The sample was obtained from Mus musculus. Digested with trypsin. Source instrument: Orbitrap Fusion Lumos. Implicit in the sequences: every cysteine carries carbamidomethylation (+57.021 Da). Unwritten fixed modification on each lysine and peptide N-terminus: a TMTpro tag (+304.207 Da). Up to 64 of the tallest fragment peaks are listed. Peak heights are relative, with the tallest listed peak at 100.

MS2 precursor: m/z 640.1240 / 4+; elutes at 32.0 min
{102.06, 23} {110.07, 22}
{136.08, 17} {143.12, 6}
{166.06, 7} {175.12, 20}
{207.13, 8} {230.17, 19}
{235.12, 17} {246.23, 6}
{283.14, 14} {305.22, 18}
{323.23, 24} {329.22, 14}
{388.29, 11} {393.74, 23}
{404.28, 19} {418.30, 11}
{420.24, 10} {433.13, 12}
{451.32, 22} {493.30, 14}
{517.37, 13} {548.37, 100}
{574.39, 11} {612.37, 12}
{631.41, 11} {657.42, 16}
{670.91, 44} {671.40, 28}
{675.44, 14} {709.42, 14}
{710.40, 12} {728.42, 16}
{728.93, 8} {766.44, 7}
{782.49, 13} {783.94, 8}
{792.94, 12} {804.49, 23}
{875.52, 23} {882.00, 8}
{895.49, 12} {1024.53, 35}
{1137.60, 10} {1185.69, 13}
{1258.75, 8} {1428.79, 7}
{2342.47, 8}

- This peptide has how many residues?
  Peptide length = 18 residues.

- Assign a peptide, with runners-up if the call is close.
  VLGTEAVQDPTKVEAHVR
Estimated confidence: 99%

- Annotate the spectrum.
  102.06: immonium E
110.07: immonium H
175.12: y1
305.22: cleaved tag
404.28: b1
517.37: b2
574.39: b3
631.41: internal PTK
657.42: b4-18
670.91: y9^2
675.44: b4
710.40: y6
728.42: y10^2
783.94: y11-17^2
804.49: b5
875.52: b6
Likely also present: IYQGEELPHPK (3+), giving y1 451.32, y2 548.37, b3 709.42, y4 782.49, b5 895.49, b6 1024.53